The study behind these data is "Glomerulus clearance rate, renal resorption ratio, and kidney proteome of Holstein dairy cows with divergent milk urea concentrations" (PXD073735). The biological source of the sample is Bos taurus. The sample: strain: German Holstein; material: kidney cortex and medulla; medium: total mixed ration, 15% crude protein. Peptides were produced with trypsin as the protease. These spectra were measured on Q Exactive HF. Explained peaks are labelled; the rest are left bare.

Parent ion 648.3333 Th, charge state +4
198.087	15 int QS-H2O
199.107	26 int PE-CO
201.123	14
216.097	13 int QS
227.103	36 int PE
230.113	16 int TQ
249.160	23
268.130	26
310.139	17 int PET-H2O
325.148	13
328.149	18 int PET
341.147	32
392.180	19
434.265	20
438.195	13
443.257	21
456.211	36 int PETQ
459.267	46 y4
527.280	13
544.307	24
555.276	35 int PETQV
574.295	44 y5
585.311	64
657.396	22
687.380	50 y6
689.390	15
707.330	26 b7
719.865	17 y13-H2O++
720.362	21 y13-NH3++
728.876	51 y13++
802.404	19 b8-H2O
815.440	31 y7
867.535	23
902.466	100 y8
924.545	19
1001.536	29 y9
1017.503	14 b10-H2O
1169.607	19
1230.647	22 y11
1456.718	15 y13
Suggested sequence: TATYAQALQSVPETQVSQLDNGLR [strong, 90%]
PTMs: none
Elemental formula: C110H180N32O40
Cleavages seen: 9 of 23
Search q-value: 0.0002
Protein's organism: Bos taurus
Cleavage: one end was not made by the enzyme